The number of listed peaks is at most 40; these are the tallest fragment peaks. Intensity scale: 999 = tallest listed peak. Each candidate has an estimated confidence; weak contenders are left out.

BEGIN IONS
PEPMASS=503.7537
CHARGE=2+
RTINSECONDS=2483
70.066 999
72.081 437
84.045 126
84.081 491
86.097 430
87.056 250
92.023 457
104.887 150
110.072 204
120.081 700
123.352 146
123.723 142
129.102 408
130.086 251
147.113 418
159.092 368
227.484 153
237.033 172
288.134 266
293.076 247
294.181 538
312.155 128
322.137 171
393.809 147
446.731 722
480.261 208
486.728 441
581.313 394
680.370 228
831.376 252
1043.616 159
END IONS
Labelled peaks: 147.113 -> y1+; 294.181 -> y2+; 480.261 -> y3+; 581.313 -> y4+; 680.370 -> y5+; 446.731 -> y7++; 129.102 -> y1-H2O+; 130.086 -> y1-NH3+; 87.056 -> a1+; 288.134 -> internal TW; 312.155 -> internal PDV; 70.066 -> imm P; 72.081 -> imm V; 84.081 -> imm K-NH3; 120.081 -> imm F; 159.092 -> imm W
Top candidate: NPDVTWFK
Assignment confidence: 99%
Bond coverage: 6 of 7
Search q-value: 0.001
Protein match: Putative mitochondrial NADH dehydrogenase (Ubiquinone) 1 alpha subcomplex (Q0PXZ1)
Location: 40-47
Residues the ladder does not order: P2-D3

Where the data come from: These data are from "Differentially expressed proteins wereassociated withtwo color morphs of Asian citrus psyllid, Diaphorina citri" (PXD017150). The origin of the sample is Diaphorina citri. The protein sample was treated with trypsin for digestion. Run on Q Exactive.